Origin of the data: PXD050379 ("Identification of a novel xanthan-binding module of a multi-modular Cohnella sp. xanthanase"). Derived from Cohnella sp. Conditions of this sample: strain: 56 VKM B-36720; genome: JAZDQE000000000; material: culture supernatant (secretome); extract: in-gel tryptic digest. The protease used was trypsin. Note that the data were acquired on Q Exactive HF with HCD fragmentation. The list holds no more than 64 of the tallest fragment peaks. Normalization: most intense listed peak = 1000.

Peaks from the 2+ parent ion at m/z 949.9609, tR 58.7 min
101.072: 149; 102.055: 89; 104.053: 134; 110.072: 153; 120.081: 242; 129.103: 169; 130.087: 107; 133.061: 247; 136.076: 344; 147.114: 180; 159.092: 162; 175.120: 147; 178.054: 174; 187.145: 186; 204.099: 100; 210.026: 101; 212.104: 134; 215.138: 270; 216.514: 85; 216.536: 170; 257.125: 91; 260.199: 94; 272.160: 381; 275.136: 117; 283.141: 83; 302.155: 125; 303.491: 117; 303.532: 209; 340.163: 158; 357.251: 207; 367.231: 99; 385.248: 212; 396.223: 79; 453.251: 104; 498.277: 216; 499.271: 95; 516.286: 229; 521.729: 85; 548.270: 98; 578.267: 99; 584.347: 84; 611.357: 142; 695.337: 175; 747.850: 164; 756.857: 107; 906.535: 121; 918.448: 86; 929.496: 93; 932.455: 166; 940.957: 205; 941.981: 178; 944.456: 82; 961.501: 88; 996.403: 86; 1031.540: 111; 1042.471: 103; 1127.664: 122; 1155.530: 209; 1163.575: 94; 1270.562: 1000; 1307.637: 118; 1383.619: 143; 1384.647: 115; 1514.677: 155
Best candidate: TLGIMLPGEYEFGTDQK - 90%
Modified residues: none
Elemental formula: C85H131N19O28S
Monoisotopic mass: 1897.9132 Da
Precursor error: -3.1 ppm
Matched intensity: 52%
Bond coverage: 8 of 16
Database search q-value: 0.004
Protein match: Pyrimidine/purine nucleoside phosphorylase (ppnP, A0ABT6TK63)
Protein positions: 35-51
Ion assignments: y11 1270.562, b3 272.160, immonium Y 136.076, b2 215.138, immonium F 120.081, b5 516.286, b5-H2O 498.277, b4 385.248, a4 357.251, precursor-H2O 2+ 940.957, a2 187.145, y1 147.114, y6 695.337, y1-H2O 129.103, y13 1514.677, immonium Q 101.072, y12 1383.619, b6-H2O 611.357, immonium M 104.053, internal-GIM 302.155, y1-NH3 130.087, b4-H2O 367.231, y5 548.270, immonium E 102.055